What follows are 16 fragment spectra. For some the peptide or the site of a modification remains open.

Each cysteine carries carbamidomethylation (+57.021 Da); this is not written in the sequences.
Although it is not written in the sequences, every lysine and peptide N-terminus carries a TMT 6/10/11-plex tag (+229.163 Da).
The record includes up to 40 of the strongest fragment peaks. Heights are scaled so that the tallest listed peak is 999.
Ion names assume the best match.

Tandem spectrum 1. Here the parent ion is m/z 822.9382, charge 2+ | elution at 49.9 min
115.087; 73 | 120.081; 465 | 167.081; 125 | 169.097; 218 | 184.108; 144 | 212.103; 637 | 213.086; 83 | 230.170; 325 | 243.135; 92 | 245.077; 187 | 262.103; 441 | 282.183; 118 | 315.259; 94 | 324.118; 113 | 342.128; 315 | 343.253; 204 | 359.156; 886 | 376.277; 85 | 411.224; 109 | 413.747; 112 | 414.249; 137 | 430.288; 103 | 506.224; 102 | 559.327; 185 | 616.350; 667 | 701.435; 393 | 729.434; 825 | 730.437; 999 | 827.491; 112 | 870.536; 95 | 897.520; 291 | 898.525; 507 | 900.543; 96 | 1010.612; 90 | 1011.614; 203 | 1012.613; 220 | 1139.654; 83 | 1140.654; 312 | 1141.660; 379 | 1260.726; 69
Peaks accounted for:
- 120.08: F immonium
- 169.10: int(PA)
- 184.11: int(PN-CO)
- 212.10: int(PN)
- 230.17: tag ion
- 243.14: int(LE)
- 245.08: y2-NH3
- 262.10: y2
- 282.18: int(LPA)
- 315.26: a1
- 342.13: y3-NH3
- 343.25: b1
- 359.16: y3
- 411.22: int(PALE)
- 430.29: b2
- 506.22: y4
- 559.33: b3
- 616.35: b4
- 701.44: a5
- 729.43: b5
- 897.52: b7
- 1010.61: b8
- 1139.65: b9
Rank 1: ISEGLPALEFPNE (high, 99%)
Mass error: +0.5 ppm; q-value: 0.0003; Organism: Homo sapiens; Measured neutral mass: 1643.862 Da; Specificity: one end was not made by the enzyme

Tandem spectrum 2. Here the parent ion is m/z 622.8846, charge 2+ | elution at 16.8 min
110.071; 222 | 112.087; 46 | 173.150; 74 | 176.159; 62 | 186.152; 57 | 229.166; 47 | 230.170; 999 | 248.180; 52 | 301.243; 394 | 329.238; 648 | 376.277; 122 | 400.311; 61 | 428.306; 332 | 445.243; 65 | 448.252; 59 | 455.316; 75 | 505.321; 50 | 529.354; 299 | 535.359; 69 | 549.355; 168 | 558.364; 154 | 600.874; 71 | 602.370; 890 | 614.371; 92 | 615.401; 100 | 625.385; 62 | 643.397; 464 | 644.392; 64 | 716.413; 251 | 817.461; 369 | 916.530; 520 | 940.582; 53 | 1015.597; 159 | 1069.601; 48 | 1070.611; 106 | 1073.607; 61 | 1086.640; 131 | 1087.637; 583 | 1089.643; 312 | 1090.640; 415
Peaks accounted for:
- 230.17: tag ion
- 301.24: a1
- 329.24: b1
- 400.31: a2
- 428.31: b2
- 455.32: int(PK)
- 505.32: y2
- 529.35: b3
- 549.36: b6²⁺
- 602.37: y3
- 614.37: parent-NH3²⁺
- 615.40: a4
- 625.39: b4-H2O
- 643.40: b4
- 716.41: y4
- 817.46: y5
- 916.53: y6
Rank 1: VVTNPKE (high, 99%)
Mass error: +0.4 ppm; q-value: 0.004; Organism: Homo sapiens; Measured neutral mass: 1243.755 Da; Specificity: one end was not made by the enzyme

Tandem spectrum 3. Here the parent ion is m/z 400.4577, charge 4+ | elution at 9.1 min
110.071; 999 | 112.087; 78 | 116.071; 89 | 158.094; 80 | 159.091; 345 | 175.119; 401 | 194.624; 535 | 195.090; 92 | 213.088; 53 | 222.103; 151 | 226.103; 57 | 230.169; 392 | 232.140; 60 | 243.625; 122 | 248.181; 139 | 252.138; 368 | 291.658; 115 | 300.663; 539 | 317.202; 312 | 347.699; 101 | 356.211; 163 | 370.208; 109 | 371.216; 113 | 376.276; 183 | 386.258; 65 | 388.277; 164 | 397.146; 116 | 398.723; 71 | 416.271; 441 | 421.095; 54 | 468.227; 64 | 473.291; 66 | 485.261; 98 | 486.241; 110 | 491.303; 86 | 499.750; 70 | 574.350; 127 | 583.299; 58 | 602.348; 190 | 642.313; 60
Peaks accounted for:
- 110.07: H immonium
- 112.09: R-NH3 immonium
- 158.09: y1-NH3
- 159.09: W immonium
- 175.12: y1
- 194.62: y3²⁺
- 213.09: int(DP)
- 230.17: tag ion
- 243.63: y4-NH3²⁺
- 252.14: y4²⁺
- 300.66: y5²⁺
- 317.20: b1
- 370.21: b4²⁺
- 371.22: y3-NH3
- 388.28: a2
- 397.15: int(HGSD)
- 398.72: b5²⁺
- 416.27: b2
- 485.26: y4-H2O
- 486.24: y4-NH3
- 499.75: b7²⁺
- 574.35: a3
- 583.30: y5-NH3
- 602.35: b3
Rank 1: SVWHGSDPN[Deamidated]GRR as its M+1 isotope (fairly high, 90%)
Organism: Homo sapiens; Measured neutral mass: 1597.802 Da (M+1 peak)

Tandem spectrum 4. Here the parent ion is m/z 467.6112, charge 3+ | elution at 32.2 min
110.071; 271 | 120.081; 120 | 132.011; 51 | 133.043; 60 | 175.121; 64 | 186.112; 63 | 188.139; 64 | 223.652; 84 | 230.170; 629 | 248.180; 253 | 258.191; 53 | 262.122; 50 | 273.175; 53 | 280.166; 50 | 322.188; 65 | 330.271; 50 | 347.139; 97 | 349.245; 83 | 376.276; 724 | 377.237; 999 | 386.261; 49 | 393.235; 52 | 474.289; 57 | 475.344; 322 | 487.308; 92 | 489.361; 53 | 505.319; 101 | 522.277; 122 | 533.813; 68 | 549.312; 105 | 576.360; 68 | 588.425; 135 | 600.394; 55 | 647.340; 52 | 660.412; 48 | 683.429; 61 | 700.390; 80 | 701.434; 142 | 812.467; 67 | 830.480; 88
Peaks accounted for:
- 120.08: F immonium
- 230.17: tag ion
- 349.25: a1
- 376.28: y1
- 377.24: b1
- 474.29: b2
- 489.36: y2
- 683.43: y4-H2O
- 700.39: b4
- 701.43: y4
- 812.47: y5-H2O
- 830.48: y5
Rank 1: FPPEET[Dehydrated]LK (low, 50%); or FPPEE[Dehydrated]TLK (low, 40%)
Organism: Homo sapiens; Measured neutral mass: 1399.812 Da

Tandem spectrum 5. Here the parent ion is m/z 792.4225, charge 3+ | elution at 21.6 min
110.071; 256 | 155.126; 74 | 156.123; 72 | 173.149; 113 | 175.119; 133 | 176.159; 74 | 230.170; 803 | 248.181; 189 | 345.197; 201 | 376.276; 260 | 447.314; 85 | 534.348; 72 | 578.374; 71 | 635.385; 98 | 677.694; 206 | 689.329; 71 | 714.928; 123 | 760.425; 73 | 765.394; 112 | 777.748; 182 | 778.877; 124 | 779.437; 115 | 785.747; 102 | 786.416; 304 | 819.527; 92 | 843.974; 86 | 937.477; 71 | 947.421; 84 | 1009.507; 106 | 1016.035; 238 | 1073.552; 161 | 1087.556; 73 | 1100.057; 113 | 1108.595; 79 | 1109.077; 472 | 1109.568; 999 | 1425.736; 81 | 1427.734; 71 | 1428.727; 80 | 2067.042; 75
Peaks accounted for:
- 230.17: tag ion
- 345.20: b1
- 376.28: y1
- 447.31: y2
- 534.35: y3
- 635.39: y4
- 677.69: y14³⁺
- 689.33: b4
- 714.93: y9²⁺
- 778.88: b9²⁺
- 779.44: y10²⁺
- 786.42: parent-H2O³⁺
- 819.53: y6
- 843.97: y11²⁺
- 947.42: b6
- 1016.04: y14²⁺
Rank 1: DSQEEEKTEALTSAK and a sodium ion in place of a proton (+21.982 Da), position not fixed by the fragments (fairly high, 90%)
Measured neutral mass: 2374.246 Da

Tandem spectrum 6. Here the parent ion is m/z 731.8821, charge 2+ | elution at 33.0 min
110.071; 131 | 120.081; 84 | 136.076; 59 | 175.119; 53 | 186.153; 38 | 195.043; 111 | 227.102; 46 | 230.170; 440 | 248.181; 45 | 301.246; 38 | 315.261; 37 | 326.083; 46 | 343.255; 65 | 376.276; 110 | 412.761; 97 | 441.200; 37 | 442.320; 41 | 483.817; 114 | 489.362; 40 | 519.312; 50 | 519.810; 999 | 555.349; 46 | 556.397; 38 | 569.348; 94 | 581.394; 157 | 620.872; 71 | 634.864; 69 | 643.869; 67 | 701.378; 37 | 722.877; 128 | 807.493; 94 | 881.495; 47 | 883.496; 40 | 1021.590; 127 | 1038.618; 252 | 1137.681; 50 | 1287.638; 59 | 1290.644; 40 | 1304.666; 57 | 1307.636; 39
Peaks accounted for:
- 227.10: int(PE)
- 230.17: tag ion
- 315.26: a1
- 326.08: y2
- 343.26: b1
- 412.76: b5²⁺
- 441.20: int(PEVD)
- 442.32: b2
- 519.81: b7²⁺
- 569.35: b8²⁺
- 581.39: b3-NH3
- 722.88: parent-H2O²⁺
- 807.49: b5-NH3
- 1021.59: b7-NH3
- 1038.62: b7
- 1137.68: b8
Rank 1: LVRPEVDVM[Oxidation]C (fairly high, 95%)
Mass error: -1.8 ppm; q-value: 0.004; Organism: Homo sapiens; Measured neutral mass: 1461.750 Da; Specificity: one end was not made by the enzyme

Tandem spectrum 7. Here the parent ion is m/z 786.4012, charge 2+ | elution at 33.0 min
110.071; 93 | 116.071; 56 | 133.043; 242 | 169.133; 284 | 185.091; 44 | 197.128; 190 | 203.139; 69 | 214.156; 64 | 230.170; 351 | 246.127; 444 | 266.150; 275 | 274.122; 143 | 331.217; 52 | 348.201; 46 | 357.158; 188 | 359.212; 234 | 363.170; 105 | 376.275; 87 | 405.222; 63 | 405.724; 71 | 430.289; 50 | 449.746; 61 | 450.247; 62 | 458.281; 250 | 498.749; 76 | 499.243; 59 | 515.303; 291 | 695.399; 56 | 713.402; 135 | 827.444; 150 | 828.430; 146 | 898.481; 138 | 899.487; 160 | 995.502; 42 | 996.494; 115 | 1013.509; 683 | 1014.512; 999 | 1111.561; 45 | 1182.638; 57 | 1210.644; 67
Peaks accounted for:
- 133.04: C(cam) immonium
- 203.14: y2
- 230.17: tag ion
- 331.22: a1
- 357.16: int(PVC)
- 359.21: b1
- 363.17: y3
- 430.29: a2
- 458.28: b2
- 515.30: b3
- 713.40: b5
- 827.44: b6
- 898.48: b7
- 995.50: b8-H2O
- 1013.51: b8
Rank 1: EVGPTNADPVCLA (high, 99%)
Mass error: +0.9 ppm; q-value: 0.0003; Organism: Homo sapiens; Measured neutral mass: 1570.788 Da; Specificity: one end was not made by the enzyme

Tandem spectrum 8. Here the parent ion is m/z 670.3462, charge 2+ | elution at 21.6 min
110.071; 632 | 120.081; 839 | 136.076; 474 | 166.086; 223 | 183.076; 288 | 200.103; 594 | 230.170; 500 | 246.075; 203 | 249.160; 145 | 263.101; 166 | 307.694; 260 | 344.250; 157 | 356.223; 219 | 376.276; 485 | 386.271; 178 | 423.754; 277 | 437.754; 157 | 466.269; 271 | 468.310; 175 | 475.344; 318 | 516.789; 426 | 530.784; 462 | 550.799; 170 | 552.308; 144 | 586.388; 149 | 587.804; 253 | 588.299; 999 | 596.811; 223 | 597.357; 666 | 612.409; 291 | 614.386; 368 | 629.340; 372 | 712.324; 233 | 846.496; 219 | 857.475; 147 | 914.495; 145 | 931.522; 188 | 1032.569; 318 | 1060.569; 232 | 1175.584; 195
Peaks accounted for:
- 120.08: F immonium
- 136.08: Y immonium
- 166.09: y1
- 230.17: tag ion
- 263.10: y2-NH3
- 356.22: b4²⁺
- 386.27: b1
- 437.75: b5²⁺
- 466.27: b6²⁺
- 468.31: b2-NH3
- 530.78: b7²⁺
- 586.39: a3
- 587.80: b8²⁺
- 597.36: b3-NH3
- 614.39: b3
- 857.48: b5-NH3
- 914.50: b6-NH3
- 931.52: b6
- 1032.57: a7
- 1060.57: b7
Rank 1: RVEPYGENF (high, 99%)
Mass error: +0.6 ppm; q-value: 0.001; Organism: Homo sapiens; Measured neutral mass: 1338.678 Da; Specificity: one end was not made by the enzyme

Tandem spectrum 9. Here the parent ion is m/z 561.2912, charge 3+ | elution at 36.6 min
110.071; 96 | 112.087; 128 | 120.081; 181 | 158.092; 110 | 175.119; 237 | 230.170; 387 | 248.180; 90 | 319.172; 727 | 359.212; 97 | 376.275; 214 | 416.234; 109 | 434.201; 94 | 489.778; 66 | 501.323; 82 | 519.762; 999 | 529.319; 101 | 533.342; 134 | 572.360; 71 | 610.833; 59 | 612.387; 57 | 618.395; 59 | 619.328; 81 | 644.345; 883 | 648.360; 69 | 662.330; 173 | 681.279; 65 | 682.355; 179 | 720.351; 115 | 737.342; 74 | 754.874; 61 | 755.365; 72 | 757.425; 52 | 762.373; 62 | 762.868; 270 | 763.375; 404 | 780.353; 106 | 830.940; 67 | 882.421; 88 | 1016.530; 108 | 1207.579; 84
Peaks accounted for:
- 112.09: R-NH3 immonium
- 158.09: y1-NH3
- 175.12: y1
- 230.17: tag ion
- 319.17: y3
- 359.21: b1
- 416.23: b2
- 434.20: y4
- 501.32: a3
- 519.76: y9²⁺
- 529.32: b3
- 644.35: b4
- 662.33: y12²⁺
- 681.28: y6-NH3
- 757.43: b5
- 780.35: y7-NH3
Rank 1: EGLDLQVLEDSGR plus a sodium ion in place of a proton (+21.982 Da), site not determined (fairly high, 90%)
Organism: Homo sapiens; Measured neutral mass: 1680.852 Da

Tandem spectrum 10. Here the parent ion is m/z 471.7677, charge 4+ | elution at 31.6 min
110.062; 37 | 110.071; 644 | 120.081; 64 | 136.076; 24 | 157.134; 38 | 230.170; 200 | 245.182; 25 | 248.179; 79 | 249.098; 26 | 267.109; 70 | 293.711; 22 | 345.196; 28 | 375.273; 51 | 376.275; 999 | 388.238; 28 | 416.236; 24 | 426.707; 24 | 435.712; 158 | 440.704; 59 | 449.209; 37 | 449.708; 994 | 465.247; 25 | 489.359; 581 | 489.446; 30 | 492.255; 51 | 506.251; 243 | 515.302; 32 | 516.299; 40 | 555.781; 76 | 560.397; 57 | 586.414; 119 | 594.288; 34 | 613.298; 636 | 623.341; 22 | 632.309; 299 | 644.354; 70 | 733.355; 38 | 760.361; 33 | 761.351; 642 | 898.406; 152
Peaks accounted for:
- 110.07: H immonium
- 230.17: tag ion
- 245.18: y2²⁺
- 267.11: int(Q[Deamidated]H)
- 345.20: b1
- 376.28: y1
- 388.24: a2
- 416.24: b2
- 440.70: b6-H2O²⁺
- 449.71: b6²⁺
- 465.25: int(HIVD)
- 489.36: y2
- 506.25: b7²⁺
- 555.78: b8²⁺
- 560.40: y3
- 613.30: b9²⁺
- 632.31: b4
- 733.36: a5
- 761.35: b5
- 898.41: b6
Rank 1: DATDQ[Deamidated]HIVDVALK (high, 99%)
Mass error: +0.6 ppm; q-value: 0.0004; Organism: Homo sapiens; Measured neutral mass: 1883.042 Da

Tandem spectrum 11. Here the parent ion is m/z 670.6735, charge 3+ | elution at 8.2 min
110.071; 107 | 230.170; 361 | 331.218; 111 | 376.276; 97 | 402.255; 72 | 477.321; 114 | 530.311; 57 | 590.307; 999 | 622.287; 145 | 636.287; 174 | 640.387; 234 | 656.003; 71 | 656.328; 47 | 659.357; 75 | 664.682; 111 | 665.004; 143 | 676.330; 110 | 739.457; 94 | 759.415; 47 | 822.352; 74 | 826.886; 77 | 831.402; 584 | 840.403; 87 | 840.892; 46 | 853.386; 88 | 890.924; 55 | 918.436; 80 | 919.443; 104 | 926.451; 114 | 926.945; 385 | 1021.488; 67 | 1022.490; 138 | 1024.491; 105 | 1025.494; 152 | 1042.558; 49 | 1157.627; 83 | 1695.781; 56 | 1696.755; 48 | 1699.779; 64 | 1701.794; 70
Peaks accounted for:
- 110.07: H immonium
- 230.17: tag ion
- 331.22: b1
- 376.28: y1
- 402.26: b2
- 477.32: y2
- 530.31: b3
- 636.29: b10²⁺
- 640.39: y3
- 659.36: b4
- 665.00: parent-NH3³⁺
- 676.33: y10²⁺
- 739.46: y4
- 831.40: y13-H2O²⁺
- 840.40: y13²⁺
- 853.39: b6
- 1157.63: y8
Rank 1: TAQEGDHGSHVYTK + a sodium ion in place of a proton (+21.982 Da) (site open) (fairly high, 90%)
Organism: Homo sapiens; Measured neutral mass: 2008.999 Da

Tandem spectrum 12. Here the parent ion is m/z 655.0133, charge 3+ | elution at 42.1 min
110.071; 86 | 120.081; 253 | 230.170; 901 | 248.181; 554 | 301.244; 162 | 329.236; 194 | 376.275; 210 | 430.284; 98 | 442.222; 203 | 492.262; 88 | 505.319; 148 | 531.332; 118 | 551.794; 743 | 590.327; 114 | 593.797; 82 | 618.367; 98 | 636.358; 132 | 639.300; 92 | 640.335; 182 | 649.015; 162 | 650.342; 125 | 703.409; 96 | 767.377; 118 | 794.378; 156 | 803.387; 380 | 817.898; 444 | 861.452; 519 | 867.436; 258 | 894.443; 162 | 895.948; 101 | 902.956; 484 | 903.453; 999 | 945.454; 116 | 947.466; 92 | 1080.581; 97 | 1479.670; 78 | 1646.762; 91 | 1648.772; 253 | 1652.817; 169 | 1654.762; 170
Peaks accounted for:
- 230.17: tag ion
- 301.24: a1
- 329.24: b1
- 376.28: y1
- 430.28: b2
- 505.32: y2
- 531.33: b3
- 618.37: b4
- 636.36: y3
- 649.02: parent-H2O³⁺
- 767.38: y11²⁺
- 817.90: y12²⁺
- 1080.58: y7
Rank 1: VTTSQDMLSIMEK with a sodium ion in place of a proton (+21.982 Da); the site is not settled (fairly high, 90%)
Organism: Homo sapiens; Measured neutral mass: 1962.018 Da

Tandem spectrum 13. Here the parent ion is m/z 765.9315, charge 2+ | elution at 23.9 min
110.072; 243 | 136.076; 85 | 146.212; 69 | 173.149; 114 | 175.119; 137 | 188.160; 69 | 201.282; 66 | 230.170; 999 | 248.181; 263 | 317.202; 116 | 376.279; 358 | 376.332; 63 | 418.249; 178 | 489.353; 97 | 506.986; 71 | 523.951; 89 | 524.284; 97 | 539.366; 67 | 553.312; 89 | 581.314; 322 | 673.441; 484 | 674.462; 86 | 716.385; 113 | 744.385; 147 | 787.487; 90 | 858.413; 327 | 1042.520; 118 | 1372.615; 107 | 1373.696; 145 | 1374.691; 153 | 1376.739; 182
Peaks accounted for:
- 136.08: Y immonium
- 230.17: tag ion
- 317.20: b1
- 376.28: y1
- 418.25: b2
- 489.35: y2
- 553.31: a3
- 581.31: b3
- 673.44: y4
- 716.39: a4
- 744.39: b4
- 787.49: y5
- 858.41: b5
- 1042.52: b7
Rank 1: STYYNPSLK (high, 99%)
Mass error: -0.7 ppm; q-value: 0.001; Measured neutral mass: 1529.848 Da; Specificity: one end was not made by the enzyme

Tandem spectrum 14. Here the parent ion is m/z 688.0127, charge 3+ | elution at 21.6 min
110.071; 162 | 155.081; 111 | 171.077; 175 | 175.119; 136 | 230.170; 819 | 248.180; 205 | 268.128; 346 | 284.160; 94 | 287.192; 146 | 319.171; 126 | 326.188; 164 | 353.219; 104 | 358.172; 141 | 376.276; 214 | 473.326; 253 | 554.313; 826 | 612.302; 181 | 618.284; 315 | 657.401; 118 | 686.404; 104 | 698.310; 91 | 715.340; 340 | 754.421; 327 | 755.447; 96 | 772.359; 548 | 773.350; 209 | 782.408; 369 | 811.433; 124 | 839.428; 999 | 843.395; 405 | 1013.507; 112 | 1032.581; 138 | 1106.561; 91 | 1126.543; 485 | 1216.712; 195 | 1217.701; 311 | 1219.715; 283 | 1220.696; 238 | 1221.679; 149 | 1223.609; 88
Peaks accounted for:
- 155.08: int(GP)
- 171.08: int(P[Oxidation]G)
- 175.12: y1
- 230.17: tag ion
- 268.13: int(PP[Oxidation]G)
- 284.16: int(P[Oxidation]GL)
- 287.19: b1
- 319.17: y3
- 358.17: y7²⁺
- 554.31: b4
- 612.30: y13²⁺
- 618.28: y6
- 698.31: y7-NH3
- 715.34: y7
- 772.36: y8
- 782.41: b6
- 811.43: a7
- 839.43: b7
- 843.40: y9
- 1013.51: y11
- 1106.56: b10
- 1126.54: y12
- 1223.61: y13
Rank 1: GPP[Oxidation]GPMGPP[Oxidation]GLAGPP[Oxidation]GESGR (medium, 70%); or something unlisted (very low, 30%)
Measured neutral mass: 2061.016 Da

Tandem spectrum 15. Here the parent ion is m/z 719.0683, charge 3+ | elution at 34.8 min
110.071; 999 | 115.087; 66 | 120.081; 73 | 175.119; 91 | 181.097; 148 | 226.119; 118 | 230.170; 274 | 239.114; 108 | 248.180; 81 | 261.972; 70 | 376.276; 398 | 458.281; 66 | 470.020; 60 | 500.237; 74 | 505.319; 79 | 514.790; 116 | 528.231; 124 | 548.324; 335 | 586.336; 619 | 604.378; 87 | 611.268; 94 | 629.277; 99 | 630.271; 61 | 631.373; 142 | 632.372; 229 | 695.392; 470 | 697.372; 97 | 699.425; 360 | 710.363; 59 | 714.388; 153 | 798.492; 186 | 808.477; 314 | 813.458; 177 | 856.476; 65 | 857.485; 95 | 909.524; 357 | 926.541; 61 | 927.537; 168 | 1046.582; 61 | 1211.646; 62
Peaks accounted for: none
Rank 1: unidentified
Measured neutral mass: 2154.183 Da

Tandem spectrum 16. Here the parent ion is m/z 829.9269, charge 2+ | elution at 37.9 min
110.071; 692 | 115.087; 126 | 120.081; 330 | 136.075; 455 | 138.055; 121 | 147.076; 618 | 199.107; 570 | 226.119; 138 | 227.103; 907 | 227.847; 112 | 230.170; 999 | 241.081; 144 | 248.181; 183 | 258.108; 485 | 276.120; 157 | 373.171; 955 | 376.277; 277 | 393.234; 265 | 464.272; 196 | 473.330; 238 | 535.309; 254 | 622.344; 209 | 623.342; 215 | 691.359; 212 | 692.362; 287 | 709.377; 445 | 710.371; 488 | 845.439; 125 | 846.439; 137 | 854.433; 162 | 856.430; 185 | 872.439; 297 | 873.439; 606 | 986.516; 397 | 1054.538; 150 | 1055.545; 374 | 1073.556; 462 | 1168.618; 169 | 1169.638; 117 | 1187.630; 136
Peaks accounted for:
- 136.08: Y immonium
- 147.08: y1
- 230.17: tag ion
- 258.11: y2-H2O
- 276.12: y2
- 373.17: y3
- 393.23: b1
- 464.27: b2
- 535.31: b3
- 622.34: b4
- 691.36: b5-H2O
- 709.38: b5
- 854.43: b6-H2O
- 872.44: b6
- 1054.54: b8-H2O
Rank 1: YAASSYLSLTPEQ (high, 99%)
Mass error: -0.6 ppm; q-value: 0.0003; Measured neutral mass: 1657.839 Da; Specificity: one end was not made by the enzyme

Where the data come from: The biological material was derived from Homo sapiens. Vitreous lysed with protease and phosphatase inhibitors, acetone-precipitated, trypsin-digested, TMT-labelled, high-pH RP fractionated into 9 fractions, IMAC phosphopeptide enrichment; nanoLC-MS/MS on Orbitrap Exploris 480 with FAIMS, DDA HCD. The sample: material: vitreous humor. The proteins were cleaved with trypsin. MS2 spectra: HCD, acquired on Orbitrap Exploris 480.